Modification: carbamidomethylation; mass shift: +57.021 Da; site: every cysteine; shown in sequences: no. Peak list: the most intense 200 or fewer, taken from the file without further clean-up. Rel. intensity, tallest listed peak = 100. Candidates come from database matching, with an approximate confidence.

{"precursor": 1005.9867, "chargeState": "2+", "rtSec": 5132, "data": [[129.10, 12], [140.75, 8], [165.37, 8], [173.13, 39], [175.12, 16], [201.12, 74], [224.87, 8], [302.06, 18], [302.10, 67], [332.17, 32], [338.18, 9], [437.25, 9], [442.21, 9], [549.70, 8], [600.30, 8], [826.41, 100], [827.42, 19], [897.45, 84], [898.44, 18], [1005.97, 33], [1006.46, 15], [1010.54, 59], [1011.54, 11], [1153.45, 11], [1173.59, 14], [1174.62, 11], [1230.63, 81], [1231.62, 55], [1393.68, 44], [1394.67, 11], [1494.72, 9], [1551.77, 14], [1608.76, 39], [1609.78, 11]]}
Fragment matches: 175.12 [y1] | 338.18 [y2] | 437.25 [y3] | 826.41 [y6] | 897.45 [y7] | 1010.54 [y8] | 1173.59 [y9] | 1230.63 [y10] | 1393.68 [y11] | 1494.72 [y12] | 1551.77 [y13] | 1608.76 [y14] | 201.12 [b2] | 332.17 [b3] | 442.21 [b5-H2O] | 173.13 [a2] | 827.42 [y6 13C] | 1011.54 [y8 13C] | 1231.62 [y10 13C] | 1609.78 [y14 13C]
Proposed peptides:
1. TVMAGGTYGYLAPEYVYR, 99%
Modifications: none; Calculated monoisotopic mass: 2009.9557 Da; Mass error: +1.6 ppm; Residues the ladder does not order: T1-V2, P13-Y15

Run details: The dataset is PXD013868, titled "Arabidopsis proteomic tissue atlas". The origin of the sample is Arabidopsis thaliana. Conditions of this sample: strain: Columbia-0; genotype: wild type. Protease used: trypsin. Spectra were recorded on Q Exactive HF using HCD fragmentation.